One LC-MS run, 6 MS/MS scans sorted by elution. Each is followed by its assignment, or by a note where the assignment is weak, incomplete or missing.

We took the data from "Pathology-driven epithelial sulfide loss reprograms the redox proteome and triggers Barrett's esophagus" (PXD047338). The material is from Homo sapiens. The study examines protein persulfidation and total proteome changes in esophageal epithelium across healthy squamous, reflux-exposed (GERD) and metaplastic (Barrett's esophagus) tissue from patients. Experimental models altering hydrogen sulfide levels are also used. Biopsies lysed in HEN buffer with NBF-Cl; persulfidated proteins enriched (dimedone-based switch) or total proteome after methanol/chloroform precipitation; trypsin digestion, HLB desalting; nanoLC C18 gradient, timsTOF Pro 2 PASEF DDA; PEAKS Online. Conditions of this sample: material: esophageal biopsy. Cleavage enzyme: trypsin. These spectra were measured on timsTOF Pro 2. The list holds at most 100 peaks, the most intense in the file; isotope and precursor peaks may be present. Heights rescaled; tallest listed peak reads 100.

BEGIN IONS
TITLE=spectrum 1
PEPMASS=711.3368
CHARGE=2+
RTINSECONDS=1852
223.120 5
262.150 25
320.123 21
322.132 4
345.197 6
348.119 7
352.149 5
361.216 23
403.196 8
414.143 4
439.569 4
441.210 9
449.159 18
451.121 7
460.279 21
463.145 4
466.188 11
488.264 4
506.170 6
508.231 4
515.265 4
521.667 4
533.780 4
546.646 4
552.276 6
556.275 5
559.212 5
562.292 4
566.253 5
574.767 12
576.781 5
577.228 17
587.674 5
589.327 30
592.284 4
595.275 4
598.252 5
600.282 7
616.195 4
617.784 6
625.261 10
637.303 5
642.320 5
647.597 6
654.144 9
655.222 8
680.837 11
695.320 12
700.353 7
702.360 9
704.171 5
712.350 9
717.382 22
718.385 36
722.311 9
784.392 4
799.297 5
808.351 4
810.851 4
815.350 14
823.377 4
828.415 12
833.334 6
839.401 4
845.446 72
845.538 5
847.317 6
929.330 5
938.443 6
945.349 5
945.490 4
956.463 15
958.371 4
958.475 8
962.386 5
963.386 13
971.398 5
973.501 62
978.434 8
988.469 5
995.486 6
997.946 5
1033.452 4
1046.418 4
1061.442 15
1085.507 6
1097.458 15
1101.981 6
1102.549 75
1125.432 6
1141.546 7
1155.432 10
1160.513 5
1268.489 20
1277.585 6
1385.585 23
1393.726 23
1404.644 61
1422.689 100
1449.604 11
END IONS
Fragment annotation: y2 = 262.150; y3 = 361.216; y4 = 460.279; y5 = 589.327; y6 = 717.382; y7 = 845.446; y8 = 973.501; y9 = 1102.549; b2 = 320.123; b3 = 449.159; b4 = 577.228; b6 = 833.334; b7 = 962.386; b8 = 1061.442; b9 = 1160.513; y6-NH3 = 700.353; y7-NH3 = 828.415; y8-NH3 = 956.463; y9-NH3 = 1085.507; b4-H2O = 559.212; b7-NH3 = 945.349; a8 = 1033.452
Sequence: TW(+31.99)EQQQEVVSR
Confidence: 90%
Molecular formula: C59H92N18O23; Organism: Homo sapiens

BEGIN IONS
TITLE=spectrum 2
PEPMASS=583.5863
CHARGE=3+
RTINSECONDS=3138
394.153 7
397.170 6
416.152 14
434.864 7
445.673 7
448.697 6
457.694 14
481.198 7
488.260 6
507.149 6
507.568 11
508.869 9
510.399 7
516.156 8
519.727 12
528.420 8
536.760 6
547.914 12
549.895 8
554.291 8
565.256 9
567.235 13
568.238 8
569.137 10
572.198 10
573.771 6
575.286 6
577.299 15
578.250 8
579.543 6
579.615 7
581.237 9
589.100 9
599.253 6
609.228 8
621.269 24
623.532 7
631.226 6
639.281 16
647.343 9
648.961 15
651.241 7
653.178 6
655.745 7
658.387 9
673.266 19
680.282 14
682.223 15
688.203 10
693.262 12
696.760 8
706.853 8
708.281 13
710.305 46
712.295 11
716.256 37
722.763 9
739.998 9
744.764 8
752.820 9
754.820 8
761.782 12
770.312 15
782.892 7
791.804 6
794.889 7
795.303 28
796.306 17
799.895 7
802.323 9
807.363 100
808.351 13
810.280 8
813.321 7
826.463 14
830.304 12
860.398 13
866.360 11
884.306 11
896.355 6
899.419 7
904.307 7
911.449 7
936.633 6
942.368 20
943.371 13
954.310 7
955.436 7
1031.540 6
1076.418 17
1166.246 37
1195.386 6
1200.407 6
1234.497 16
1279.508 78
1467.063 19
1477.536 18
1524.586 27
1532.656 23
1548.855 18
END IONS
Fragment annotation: y5 = 639.281; y6 = 710.305; y7 = 807.363; y11 = 1279.508; y13 2+ = 761.782; b6 = 680.282; b7 = 795.303; b8 = 942.368; y5-H2O = 621.269; y11-H2O 2+ = 631.226; b7 isotope = 796.306; b8 isotope = 943.371
Sequence: ILDQGEDFPASEM(+15.99)TR + an aluminium ion in place of three protons (+23.958 Da) (site open)
Confidence: 90%
Organism: Homo sapiens

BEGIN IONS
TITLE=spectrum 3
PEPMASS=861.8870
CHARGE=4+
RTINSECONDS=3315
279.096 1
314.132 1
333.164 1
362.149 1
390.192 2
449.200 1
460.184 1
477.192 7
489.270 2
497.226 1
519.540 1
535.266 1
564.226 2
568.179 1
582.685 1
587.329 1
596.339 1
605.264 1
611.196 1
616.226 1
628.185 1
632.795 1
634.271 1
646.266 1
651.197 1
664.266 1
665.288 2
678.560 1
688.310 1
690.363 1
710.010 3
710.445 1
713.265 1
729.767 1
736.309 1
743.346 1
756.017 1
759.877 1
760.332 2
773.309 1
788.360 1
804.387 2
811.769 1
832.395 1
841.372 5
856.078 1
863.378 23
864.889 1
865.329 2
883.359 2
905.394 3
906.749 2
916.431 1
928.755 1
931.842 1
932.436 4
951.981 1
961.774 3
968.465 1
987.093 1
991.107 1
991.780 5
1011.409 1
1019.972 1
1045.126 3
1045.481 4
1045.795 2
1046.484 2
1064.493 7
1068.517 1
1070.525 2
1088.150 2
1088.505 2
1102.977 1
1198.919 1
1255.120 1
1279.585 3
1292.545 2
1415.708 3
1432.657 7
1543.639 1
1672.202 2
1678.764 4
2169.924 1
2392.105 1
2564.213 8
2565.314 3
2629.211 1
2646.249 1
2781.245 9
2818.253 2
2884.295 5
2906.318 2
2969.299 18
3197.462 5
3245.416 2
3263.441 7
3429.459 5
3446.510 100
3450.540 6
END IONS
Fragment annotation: no assignments
Sequence: unidentified

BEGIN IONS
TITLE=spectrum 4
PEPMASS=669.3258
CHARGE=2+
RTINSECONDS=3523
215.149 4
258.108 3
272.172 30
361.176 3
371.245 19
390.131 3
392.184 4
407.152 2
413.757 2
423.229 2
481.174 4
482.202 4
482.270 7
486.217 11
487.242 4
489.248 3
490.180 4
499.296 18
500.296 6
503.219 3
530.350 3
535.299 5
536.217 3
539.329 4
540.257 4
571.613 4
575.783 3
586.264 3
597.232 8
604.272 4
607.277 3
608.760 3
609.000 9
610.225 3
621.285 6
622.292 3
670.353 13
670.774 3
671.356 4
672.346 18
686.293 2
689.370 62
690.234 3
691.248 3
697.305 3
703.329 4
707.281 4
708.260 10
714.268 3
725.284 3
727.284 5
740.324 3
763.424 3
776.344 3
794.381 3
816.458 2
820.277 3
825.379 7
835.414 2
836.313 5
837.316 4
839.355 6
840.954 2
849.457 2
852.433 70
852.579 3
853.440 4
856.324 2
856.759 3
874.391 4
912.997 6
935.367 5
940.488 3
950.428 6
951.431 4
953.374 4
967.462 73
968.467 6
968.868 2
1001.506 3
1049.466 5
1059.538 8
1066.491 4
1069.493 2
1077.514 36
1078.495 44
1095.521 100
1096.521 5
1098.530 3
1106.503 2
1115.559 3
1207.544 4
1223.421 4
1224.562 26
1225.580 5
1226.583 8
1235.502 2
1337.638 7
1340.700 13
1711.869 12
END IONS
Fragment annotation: y2 = 272.172; y3 = 371.245; y4 = 499.296; y5 = 689.370; y6 = 852.433; y7 = 967.462; y8 = 1095.521; y9 = 1224.562; b4 = 486.217; b6 = 839.355; b8 = 1066.491; y4-NH3 = 482.270; y5-NH3 = 672.346; y6-NH3 = 835.414; y7-NH3 = 950.428; y8-H2O = 1077.514; y8-NH3 = 1078.495; y9-NH3 = 1207.544; y9-NH3 2+ = 604.272; b8-NH3 = 1049.466; precursor = 1337.638; internal EQ = 258.108; internal QDY = 407.152; internal YW(+3.99)Q = 482.202; internal QDYW(+3.99) = 597.232; y4 isotope = 500.296; y6 isotope = 853.440; y7-NH3 isotope = 951.431; y7 isotope = 968.467; y8 isotope = 1096.521
Sequence: IEQDYW(+3.99)QVPR
Confidence: 90%
Molecular formula: C60H88N16O19; Organism: Homo sapiens

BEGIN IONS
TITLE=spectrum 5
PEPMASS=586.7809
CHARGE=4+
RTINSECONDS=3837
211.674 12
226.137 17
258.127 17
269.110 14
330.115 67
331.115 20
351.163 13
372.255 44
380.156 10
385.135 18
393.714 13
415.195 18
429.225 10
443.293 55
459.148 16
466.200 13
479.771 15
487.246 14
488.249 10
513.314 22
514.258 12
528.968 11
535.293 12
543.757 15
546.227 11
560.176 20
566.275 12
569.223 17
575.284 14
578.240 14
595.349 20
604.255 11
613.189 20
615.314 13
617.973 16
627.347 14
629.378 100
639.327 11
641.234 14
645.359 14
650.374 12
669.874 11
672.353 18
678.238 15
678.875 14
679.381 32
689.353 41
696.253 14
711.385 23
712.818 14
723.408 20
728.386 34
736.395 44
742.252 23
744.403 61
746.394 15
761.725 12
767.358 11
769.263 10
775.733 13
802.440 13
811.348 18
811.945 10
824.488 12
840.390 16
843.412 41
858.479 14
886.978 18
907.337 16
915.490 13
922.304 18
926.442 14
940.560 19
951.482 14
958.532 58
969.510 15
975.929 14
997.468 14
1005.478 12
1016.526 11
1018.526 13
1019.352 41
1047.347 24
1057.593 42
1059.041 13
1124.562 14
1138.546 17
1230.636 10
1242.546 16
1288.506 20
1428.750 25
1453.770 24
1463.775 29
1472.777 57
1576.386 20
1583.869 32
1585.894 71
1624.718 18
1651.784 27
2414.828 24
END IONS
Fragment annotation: y3 = 372.255; y4 = 443.293; y5 = 629.378; y6 = 744.403; y8 = 958.532; y8 2+ = 479.771; y9 = 1057.593; y11 2+ = 650.374; y12 2+ = 678.875; y13 2+ = 736.395; y14 3+ = 528.968; y18 3+ = 672.353; b3 = 330.115; b4 = 459.148; y12-H2O 2+ = 669.874; y13-H2O = 1453.770; b6-H2O = 613.189; internal LDW = 415.195; b3 isotope = 331.115
Sequence: (-18.01)-EAM(+15.99)EDGEIDGNKVTLDWAKPK
Confidence: 70%

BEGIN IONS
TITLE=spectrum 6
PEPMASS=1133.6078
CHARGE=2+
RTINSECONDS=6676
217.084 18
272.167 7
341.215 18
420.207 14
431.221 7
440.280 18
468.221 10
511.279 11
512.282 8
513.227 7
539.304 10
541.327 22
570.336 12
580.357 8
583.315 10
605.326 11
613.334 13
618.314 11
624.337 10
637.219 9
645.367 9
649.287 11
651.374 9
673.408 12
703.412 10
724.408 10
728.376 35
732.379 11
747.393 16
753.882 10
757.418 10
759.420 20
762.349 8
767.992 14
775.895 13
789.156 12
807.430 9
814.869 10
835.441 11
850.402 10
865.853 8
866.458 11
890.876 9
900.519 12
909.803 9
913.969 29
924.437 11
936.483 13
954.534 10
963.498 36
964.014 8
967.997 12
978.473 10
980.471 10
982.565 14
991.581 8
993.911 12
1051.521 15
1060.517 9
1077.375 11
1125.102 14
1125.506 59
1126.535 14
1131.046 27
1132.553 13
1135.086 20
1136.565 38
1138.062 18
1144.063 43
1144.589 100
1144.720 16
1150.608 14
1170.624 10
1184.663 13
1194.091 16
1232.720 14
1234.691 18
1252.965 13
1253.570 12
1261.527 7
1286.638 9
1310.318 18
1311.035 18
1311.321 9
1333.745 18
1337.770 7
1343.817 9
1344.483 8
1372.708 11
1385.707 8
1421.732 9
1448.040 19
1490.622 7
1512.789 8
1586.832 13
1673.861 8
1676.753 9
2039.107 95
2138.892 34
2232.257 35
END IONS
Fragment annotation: y2 = 272.167; y5 = 613.334; y6 = 728.376; y8 = 954.534; y17 2+ = 913.969; y18 2+ = 963.498; y19 = 2039.107; b3 = 341.215; b4 = 440.280; y13-NH3 2+ = 747.393; y14-NH3 2+ = 775.895; precursor-NH3 2+ = 1125.102
Sequence: NILVGTTGPIM(+15.99)AQLLDNNLPR
Confidence: 25%